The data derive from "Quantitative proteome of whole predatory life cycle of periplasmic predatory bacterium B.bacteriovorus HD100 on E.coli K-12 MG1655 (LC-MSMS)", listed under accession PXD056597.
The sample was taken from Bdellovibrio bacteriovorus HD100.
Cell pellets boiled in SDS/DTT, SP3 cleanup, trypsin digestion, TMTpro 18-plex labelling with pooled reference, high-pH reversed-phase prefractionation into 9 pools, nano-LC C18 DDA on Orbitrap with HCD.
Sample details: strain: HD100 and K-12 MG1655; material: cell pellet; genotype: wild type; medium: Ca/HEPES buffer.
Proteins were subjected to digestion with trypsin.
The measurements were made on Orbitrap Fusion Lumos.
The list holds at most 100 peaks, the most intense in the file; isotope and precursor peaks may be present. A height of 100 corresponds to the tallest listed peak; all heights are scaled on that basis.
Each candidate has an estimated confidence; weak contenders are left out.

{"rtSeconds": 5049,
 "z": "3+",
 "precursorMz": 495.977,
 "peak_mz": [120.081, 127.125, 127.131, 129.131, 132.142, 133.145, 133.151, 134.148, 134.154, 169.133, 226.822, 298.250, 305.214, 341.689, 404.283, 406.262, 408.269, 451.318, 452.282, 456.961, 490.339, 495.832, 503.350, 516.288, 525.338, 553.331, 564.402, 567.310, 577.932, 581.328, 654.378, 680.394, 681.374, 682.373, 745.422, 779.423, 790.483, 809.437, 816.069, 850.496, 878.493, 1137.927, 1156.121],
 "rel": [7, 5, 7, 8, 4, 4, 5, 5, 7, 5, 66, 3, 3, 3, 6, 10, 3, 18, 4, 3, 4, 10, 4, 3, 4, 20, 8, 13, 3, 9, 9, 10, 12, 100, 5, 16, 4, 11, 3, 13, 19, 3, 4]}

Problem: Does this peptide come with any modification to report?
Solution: Yes, it has a TMTpro tag on the N-terminus and a TMTpro tag on K7.

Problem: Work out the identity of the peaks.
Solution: 120.081 [immonium F], 127.125 [reporter], 127.131 [reporter], 129.131 [reporter], 132.142 [reporter], 133.145 [reporter], 133.151 [reporter], 134.148 [reporter], 134.154 [reporter], 305.214 [whole tag], 451.318 [y1], 452.282 [b1], 564.402 [y2], 567.310 [b2], 680.394 [b3], 809.437 [b4]

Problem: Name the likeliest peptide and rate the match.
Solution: [+304.2071]-FDIEIIK[+304.2071] (98%)

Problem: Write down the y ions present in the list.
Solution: y1 and y2.

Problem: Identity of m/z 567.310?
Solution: What appears at m/z 567.310 is b2, namely the first 2 residues (FD), charge 1+.